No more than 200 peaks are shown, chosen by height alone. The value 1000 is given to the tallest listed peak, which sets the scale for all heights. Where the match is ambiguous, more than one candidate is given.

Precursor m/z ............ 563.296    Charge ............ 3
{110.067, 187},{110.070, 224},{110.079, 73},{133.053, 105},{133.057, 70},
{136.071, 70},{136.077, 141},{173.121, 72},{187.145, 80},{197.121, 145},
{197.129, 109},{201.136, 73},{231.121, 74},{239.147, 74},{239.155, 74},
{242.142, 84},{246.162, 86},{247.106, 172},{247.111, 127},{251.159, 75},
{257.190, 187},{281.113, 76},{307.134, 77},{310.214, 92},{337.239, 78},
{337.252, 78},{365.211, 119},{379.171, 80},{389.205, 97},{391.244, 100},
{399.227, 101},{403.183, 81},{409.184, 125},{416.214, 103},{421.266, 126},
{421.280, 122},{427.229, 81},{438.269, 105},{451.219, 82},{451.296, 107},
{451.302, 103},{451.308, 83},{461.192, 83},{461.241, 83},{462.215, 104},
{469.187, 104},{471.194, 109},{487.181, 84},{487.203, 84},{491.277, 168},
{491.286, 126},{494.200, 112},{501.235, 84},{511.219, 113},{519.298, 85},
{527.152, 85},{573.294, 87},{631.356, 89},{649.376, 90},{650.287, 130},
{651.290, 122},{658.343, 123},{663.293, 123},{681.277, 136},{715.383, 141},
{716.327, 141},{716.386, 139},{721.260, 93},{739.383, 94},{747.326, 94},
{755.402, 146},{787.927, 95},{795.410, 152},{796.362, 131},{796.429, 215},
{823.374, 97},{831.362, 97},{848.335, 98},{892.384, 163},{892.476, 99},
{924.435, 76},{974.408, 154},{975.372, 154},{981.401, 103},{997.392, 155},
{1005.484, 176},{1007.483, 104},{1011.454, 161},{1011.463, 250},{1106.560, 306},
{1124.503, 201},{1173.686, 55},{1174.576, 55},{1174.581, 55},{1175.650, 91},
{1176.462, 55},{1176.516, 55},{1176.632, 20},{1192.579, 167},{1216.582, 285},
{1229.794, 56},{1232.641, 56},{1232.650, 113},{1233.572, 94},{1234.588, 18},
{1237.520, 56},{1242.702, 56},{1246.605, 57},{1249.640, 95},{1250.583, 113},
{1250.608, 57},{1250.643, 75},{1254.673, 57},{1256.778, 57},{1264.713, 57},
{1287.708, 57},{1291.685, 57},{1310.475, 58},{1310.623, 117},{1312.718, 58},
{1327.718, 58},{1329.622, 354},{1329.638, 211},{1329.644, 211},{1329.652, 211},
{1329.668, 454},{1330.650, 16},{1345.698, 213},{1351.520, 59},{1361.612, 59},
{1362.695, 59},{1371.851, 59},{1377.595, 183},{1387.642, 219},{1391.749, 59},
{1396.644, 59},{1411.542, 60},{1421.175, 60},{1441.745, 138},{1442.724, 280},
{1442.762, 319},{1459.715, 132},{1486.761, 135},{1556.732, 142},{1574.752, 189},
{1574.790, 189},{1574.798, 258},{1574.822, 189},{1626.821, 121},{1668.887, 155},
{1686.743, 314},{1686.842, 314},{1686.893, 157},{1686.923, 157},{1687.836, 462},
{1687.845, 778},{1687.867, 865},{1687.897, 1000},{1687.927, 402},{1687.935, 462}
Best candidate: IPVQGWDHGTTHLIN - probable
Modified residues: none | Formula: C76H114N22O22 | Share of listed intensity explained: 16% | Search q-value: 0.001 | Protein match: Tumor necrosis factor alpha-induced protein 3 (TNFAIP3, P21580) | Location: 312-326 | Residues the ladder does not order: G5-W6, G9-T11
Assigned peaks:
mz,ion
133.06,y1
755.40,y7
892.48,y8
1007.48,y9
1250.58,y11
739.38,y13^2
1574.79,y14
310.21,b3
438.27,b4
796.43,b7
1192.58,b11
1329.64,b12
1442.72,b13
1176.52,y10-17
1233.57,y11-17
1361.61,y12-17
1459.72,y13-18
1556.73,y14-18
1174.58,b11-18
1687.87,precursor
110.07,imm(H)
1234.59,y11-17 iso1

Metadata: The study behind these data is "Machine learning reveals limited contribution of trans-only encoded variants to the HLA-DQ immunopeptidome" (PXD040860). Source organism: Homo sapiens. Conditions of this sample: run type: fraction series; strain: IHW09075; material: HLA-homozygous B lymphoblastoid cells; medium: RPMI with 15% fetal bovine serum and sodium pyruvate; extract: HLA-DQ-bound peptides (SPVL3 antibody affinity eluate); fraction: RP-HPLC fraction 20. Protease: none. Instrument | TripleTOF 5600.